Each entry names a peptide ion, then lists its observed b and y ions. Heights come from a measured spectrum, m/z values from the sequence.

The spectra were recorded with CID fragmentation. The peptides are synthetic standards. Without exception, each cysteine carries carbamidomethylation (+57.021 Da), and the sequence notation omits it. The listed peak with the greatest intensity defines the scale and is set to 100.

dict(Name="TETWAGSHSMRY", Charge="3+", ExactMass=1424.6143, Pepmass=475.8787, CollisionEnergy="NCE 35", mass_to_charge=[182.081, 231.098, 235.115, 332.145, 338.182, 347.160, 419.187, 435.691, 454.706, 518.225, 544.727, 547.745, 556.255, 589.262, 598.269, 646.283, 662.791, 693.314, 733.315, 780.346, 837.367, 908.404, 1244.548], I=[8, 14, 1, 2, 1, 2, 3, 1, 16, 1, 1, 9, 2, 10, 100, 1, 3, 1, 1, 1, 1, 1, 1], assignment=["y1", "b2", "y3++", "b3", "y2", "y5++", "y7++", "b8++", "y8++", "b4", "b10++", "y9++", "y4", "b5", "y10++", "b6", "y11++", "y5", "b7", "y6", "y7", "y8", "b11"])

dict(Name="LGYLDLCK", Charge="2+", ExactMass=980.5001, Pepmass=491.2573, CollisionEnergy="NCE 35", mass_to_charge=[147.113, 171.113, 268.131, 307.143, 324.673, 334.176, 406.205, 420.228, 434.715, 447.260, 535.254, 562.287, 648.339, 675.371, 811.402, 835.402, 868.423], I=[2, 15, 1, 10, 1, 46, 71, 33, 3, 16, 100, 16, 98, 4, 87, 10, 71], assignment=["y1", "b2", "y4++", "y2", "y5++", "b3", "y6++", "y3", "y7++", "b4", "y4", "b5", "y5", "b6", "y6", "b7", "y7"])

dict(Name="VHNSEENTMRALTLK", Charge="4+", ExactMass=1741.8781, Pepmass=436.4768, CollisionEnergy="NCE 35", mass_to_charge=[147.113, 176.092, 181.126, 219.608, 234.494, 237.135, 260.197, 273.186, 278.174, 284.130, 311.857, 348.651, 349.871, 351.178, 351.237, 361.245, 400.181, 405.672, 416.757, 438.210, 456.196, 461.554, 464.910, 467.281, 474.329, 495.237, 524.303, 532.931, 545.366, 548.611, 567.252, 588.824, 599.767, 635.286, 653.345, 691.828, 696.295, 701.467, 742.352, 798.894, 810.338], I=[2, 1, 1, 3, 1, 9, 2, 1, 1, 60, 3, 48, 13, 11, 11, 5, 3, 14, 36, 2, 11, 3, 1, 33, 1, 2, 57, 4, 5, 1, 19, 100, 1, 3, 2, 1, 4, 1, 1, 1, 1], assignment=["y1", "b3++", "y3++", "b4++", "y6+++", "b2", "y2", "y5++", "y7+++", "b5++", "y8+++", "b6++", "y9+++", "b3", "y6++", "y3", "b10+++", "b7++", "y7++", "b4", "b8++", "b12+++", "y12+++", "y8++", "y4", "b13+++", "y9++", "b14+++", "y5", "y14+++", "b5", "y10++", "b10++", "b11++", "y11++", "b12++", "b6", "y6", "b13++", "b14++", "b7"])

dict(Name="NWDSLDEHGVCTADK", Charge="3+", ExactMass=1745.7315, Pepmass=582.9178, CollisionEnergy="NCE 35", mass_to_charge=[167.092, 262.140, 297.631, 301.130, 333.177, 416.156, 434.225, 444.206, 499.204, 503.188, 508.727, 566.240, 577.249, 594.255, 616.273, 622.782, 657.264, 666.298, 693.324, 707.788, 723.812, 731.299, 750.345, 800.820, 816.852, 860.342, 887.404, 997.401, 1016.447, 1054.422, 1131.474], I=[1, 1, 1, 7, 1, 1, 1, 1, 1, 1, 8, 7, 2, 1, 1, 4, 1, 15, 1, 1, 100, 1, 1, 1, 5, 1, 1, 1, 1, 1, 1], assignment=["y3++", "y2", "y5++", "b2", "y3", "b3", "y4", "y8++", "b8++", "b4", "y9++", "y10++", "b10++", "y5", "b5", "y11++", "b11++", "y12++", "y6", "b12++", "y13++", "b6", "y7", "b14++", "y14++", "b7", "y8", "b8", "y9", "b9", "y10"])

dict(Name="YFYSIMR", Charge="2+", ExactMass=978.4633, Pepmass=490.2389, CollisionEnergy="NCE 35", mass_to_charge=[175.119, 306.159, 311.139, 335.173, 408.707, 419.243, 474.202, 506.276, 561.234, 669.339, 674.318, 805.359, 816.407], I=[1, 4, 35, 1, 1, 4, 8, 17, 2, 100, 1, 1, 4], assignment=["y1", "y2", "b2", "y5++", "y6++", "y3", "b3", "y4", "b4", "y5", "b5", "b6", "y6"])

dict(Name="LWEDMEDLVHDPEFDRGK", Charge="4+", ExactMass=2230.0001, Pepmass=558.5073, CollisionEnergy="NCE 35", mass_to_charge=[159.092, 180.621, 204.134, 238.135, 251.129, 283.480, 300.171, 311.669, 321.823, 360.235, 367.509, 376.190, 400.532, 424.717, 429.213, 438.226, 475.262, 476.569, 482.230, 519.583, 544.240, 563.263, 600.294, 601.605, 622.331, 634.784, 644.620, 656.836, 675.281, 692.298, 695.639, 706.646, 714.349, 740.824, 751.373, 804.323, 805.346, 844.391, 848.426, 878.880, 901.904, 919.350, 936.393, 963.453, 966.426, 1014.444, 1032.434, 1100.512, 1131.503, 1312.664, 1556.734], I=[2, 1, 1, 1, 1, 3, 52, 7, 1, 4, 3, 5, 5, 78, 6, 6, 4, 8, 11, 4, 12, 1, 11, 19, 5, 3, 100, 26, 7, 23, 8, 49, 20, 2, 3, 2, 4, 5, 6, 1, 6, 4, 1, 1, 3, 1, 1, 1, 1, 1, 1], assignment=["y4+++", "y3++", "y2", "y4++", "y6+++", "y7+++", "b2", "y5++", "y8+++", "y3", "y9+++", "y6++", "y10+++", "y7++", "b3", "y11+++", "y4", "y12+++", "y8++", "y13+++", "b4", "y14+++", "y10++", "y15+++", "y5", "b10++", "y16+++", "y11++", "b5", "b11++", "b17+++", "y17+++", "y12++", "b12++", "y6", "b6", "b13++", "y14++", "y7", "b14++", "y15++", "b7", "b15++", "y8", "y16++", "b16++", "b8", "y9", "b9", "y11", "y13"])

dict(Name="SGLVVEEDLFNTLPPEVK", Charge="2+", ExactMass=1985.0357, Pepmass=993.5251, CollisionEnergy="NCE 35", mass_to_charge=[357.213, 375.224, 456.282, 472.277, 569.329, 579.332, 585.324, 682.413, 701.367, 714.367, 765.888, 783.461, 815.422, 829.394, 897.504, 921.498, 942.478, 1044.572, 1089.546, 1157.656, 1203.589, 1272.683, 1304.637, 1401.726, 1417.721, 1514.774, 1530.769, 1611.826, 1629.837, 1728.905, 1740.869, 1839.938, 1841.990], I=[2, 1, 1, 5, 100, 1, 1, 5, 1, 1, 1, 2, 1, 1, 6, 1, 3, 4, 5, 2, 2, 2, 4, 16, 36, 1, 1, 1, 1, 1, 1, 1, 1], assignment=["b4", "y3", "b5", "y4", "y5", "y10++", "b6", "y6", "y12++", "b7", "y13++", "y7", "y14++", "b8", "y8", "y16++", "b9", "y9", "b10", "y10", "b11", "y11", "b12", "y12", "b13", "b14", "y13", "b15", "y14", "y15", "b16", "b17", "y16"])

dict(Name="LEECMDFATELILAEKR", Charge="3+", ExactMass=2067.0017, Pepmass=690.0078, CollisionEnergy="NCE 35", mass_to_charge=[243.134, 252.150, 303.214, 308.692, 365.235, 372.177, 421.777, 432.257, 486.298, 503.294, 532.207, 536.822, 572.340, 616.378, 645.874, 663.248, 703.388, 729.462, 768.908, 778.275, 842.546, 848.923, 913.445, 925.343, 971.588, 996.380, 1072.636, 1097.428, 1143.673, 1226.470, 1290.742, 1339.554, 1405.769, 1452.639], I=[7, 1, 3, 1, 1, 2, 1, 1, 1, 1, 2, 1, 5, 2, 5, 3, 12, 1, 16, 1, 1, 25, 100, 1, 1, 2, 1, 1, 1, 1, 1, 1, 1, 1], assignment=["b2", "y4++", "y2", "y5++", "y6++", "b3", "y7++", "y3", "y8++", "y4", "b4", "y9++", "y10++", "y5", "y11++", "b5", "y12++", "y6", "y13++", "b6", "y7", "y14++", "y15++", "b7", "y8", "b8", "y9", "b9", "y10", "b10", "y11", "b11", "y12", "b12"])

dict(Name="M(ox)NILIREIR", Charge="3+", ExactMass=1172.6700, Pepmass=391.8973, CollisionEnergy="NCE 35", mass_to_charge=[144.605, 175.119, 262.086, 287.177, 288.203, 343.719, 375.170, 379.223, 400.261, 417.246, 443.744, 456.803, 488.254, 500.286, 513.825, 573.347, 601.338, 686.431, 757.439, 799.515], I=[1, 3, 19, 28, 26, 92, 15, 9, 100, 5, 6, 71, 3, 1, 79, 22, 1, 3, 1, 1], assignment=["y2++", "y1", "b2", "y4++", "y2", "y5++", "b3", "b6++", "y6++", "y3", "b7++", "y7++", "b4", "b8++", "y8++", "y4", "b5", "y5", "b6", "y6"])

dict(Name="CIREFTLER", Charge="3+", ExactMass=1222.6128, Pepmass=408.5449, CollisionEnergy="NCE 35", mass_to_charge=[152.584, 175.119, 209.126, 215.615, 259.650, 274.122, 280.136, 304.162, 333.184, 353.671, 417.246, 430.223, 460.737, 475.756, 518.293, 525.258, 532.298, 559.266, 665.362, 706.334, 794.404, 807.382, 920.466, 1049.508], I=[1, 17, 10, 6, 14, 7, 9, 51, 4, 30, 89, 5, 3, 100, 66, 2, 13, 14, 5, 18, 1, 9, 1, 1], assignment=["y2++", "y1", "y3++", "b3++", "y4++", "b2", "b4++", "y2", "y5++", "b5++", "y3", "b3", "b7++", "y7++", "y4", "b8++", "y8++", "b4", "y5", "b5", "y6", "b6", "b7", "b8"])